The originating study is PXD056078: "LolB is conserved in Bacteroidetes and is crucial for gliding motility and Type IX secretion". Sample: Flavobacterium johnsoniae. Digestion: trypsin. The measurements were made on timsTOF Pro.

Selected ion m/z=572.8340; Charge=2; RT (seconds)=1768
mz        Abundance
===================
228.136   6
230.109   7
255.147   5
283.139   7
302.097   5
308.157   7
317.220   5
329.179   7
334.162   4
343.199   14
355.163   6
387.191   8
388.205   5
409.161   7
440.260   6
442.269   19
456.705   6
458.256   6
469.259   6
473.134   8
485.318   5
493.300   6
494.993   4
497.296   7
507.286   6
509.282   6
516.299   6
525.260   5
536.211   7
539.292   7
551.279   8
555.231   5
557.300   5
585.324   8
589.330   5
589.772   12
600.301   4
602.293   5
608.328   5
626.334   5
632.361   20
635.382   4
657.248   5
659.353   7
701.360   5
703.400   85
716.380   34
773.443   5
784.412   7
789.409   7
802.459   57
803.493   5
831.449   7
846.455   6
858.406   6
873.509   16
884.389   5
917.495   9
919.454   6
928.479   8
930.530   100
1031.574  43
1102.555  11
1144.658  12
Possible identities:
* LTGAVASIDVAK (0.99)
Theoretical neutral mass: 1143.6499 Da | Neutral mass: 1143.653 Da | Residues whose order the peaks leave open: S7-D9, V10-K12
Assignments:
930.530  y10
703.400  y7
802.459  y8
1031.574  y11
632.361  y6
442.269  b5
873.509  y9
343.199  b4
1144.658  prec
387.191  internal ASID
507.286  y11-18^2
516.299  y11^2
228.136  internal GAV
317.220  y3